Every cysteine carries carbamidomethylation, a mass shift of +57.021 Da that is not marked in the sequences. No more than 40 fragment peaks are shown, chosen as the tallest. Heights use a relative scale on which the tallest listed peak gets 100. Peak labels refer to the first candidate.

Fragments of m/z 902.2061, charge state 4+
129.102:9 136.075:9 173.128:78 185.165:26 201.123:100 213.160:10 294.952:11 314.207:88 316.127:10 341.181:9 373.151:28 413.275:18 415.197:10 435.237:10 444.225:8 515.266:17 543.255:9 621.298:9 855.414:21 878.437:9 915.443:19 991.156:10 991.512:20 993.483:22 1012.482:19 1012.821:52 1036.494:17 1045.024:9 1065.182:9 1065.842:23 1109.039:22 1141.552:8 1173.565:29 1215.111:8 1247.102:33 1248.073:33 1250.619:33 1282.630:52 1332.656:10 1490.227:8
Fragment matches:
435.24: y3+ +YPR
621.30: y5+ +GE
878.44: y7+ +EK
991.51: y8+ +L
1045.02: y17++
1109.04: y18++ +Q
1173.57: y19++ +E
1247.10: y20++ +F
1282.63: y21++ +A
855.41: y21+++
993.48: y24+++ +PW[Dioxidation]V
1012.48: y25+++ +G
1065.18: y27+++ +SA
201.12: b2+ +SI
314.21: b3+ +I
413.28: b4+ +V
1036.49: y17-NH3++
1250.62: y21-CH4SO++
173.13: a2+
185.17: internal IV-CO
213.16: internal IV
316.13: internal PW[Dioxidation]
373.15: internal GPW[Dioxidation]
415.20: internal PW[Dioxidation]V
136.08: Imm-Y
1012.82: y25+++ isotope
Matches:
1) SIIVSAGPW[Dioxidation]VAFEQSNFRGEM[Oxidation]FILEKGEYPR (very low, 35%)
Observed mass: 3604.795 Da

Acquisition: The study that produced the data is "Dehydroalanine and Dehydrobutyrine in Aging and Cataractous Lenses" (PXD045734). The sample is from Homo sapiens. Conditions of this sample: material: lens fiber cells; extract: urea-insoluble fraction; lens region: cortex. Peptides were produced with trypsin as the protease. Which instrument and fragmentation? Q Exactive and HCD.